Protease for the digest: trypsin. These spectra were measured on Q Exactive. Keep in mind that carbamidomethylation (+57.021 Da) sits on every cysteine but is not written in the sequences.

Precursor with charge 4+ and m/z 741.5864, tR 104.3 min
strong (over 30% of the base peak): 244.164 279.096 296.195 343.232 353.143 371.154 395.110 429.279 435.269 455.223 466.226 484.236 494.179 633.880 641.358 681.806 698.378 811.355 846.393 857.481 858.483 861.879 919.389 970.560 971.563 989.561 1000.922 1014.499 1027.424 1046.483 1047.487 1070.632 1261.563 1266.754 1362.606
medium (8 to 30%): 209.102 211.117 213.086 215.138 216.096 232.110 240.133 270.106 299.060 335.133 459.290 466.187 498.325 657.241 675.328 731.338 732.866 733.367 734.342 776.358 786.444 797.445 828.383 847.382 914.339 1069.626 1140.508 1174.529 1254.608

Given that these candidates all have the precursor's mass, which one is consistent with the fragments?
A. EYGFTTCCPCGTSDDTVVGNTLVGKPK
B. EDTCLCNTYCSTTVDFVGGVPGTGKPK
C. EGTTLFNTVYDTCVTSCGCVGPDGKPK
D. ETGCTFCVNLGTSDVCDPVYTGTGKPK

C, sequence EGTTLFNTVYDTCVTSCGCVGPDGKPK.

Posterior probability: 99%
Assignments: 244.16 [y2], 429.28 [y4], 641.36 [y6], 698.38 [y7], 797.45 [y8], 1014.50 [y10], 1174.53 [y11], 1261.56 [y12], 1362.61 [y13], 681.81 [y13++], 731.34 [y14++], 811.36 [y15++], 861.88 [y16++], 919.39 [y17++], 1000.92 [y18++], 270.11 [b3-H2O], 371.15 [b4-H2O], 484.24 [b5-H2O], 846.39 [b8-H2O], 847.38 [b8-NH3]
Likely interfering peptide: LTPVVLAQQAAQLK [z=2] - 215.14 [b2], 459.29 [y4], 786.44 [y7], 857.48 [y8], 970.56 [y9], 1069.63 [y10]